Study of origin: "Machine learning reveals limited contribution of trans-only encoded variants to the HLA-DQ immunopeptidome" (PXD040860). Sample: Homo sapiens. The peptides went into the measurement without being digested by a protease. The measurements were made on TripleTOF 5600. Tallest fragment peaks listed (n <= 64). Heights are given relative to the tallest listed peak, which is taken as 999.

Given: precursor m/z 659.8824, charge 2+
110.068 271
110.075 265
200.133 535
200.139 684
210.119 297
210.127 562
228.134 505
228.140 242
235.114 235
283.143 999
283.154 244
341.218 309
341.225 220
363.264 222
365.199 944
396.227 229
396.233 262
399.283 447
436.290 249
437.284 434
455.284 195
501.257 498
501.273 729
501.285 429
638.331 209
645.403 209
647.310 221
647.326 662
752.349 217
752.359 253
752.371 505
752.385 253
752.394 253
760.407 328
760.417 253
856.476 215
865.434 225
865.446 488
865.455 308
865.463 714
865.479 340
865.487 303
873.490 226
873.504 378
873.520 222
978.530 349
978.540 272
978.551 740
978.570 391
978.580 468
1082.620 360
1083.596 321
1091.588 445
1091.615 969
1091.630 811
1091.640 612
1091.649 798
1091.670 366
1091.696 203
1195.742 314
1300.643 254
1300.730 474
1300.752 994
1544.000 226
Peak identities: 501.273 y5; 638.331 y6 +H; 752.371 y7 +N; 865.455 y8 +L; 978.540 y9 +I; 1091.615 y10 +I; 228.134 b2 +QV; 341.218 b3 +I; 210.127 b2-H2O; 436.290 b4-H2O; 437.284 b4-NH3; 1082.620 b10-H2O; 1083.596 b10-NH3; 200.139 a2; 283.143 PGQ internal; 365.199 LNH internal; 396.227 PGQI internal
Plausible peptides:
- QVIILNHPGQIS (0.99)
Elemental formula: C59H99N17O17; Monoisotopic mass: 1317.7405 Da; Cleavages seen: 6 of 11; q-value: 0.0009; Observed mass: 1317.750 Da; Residues the ladder does not order: Q1-V2, P8-S12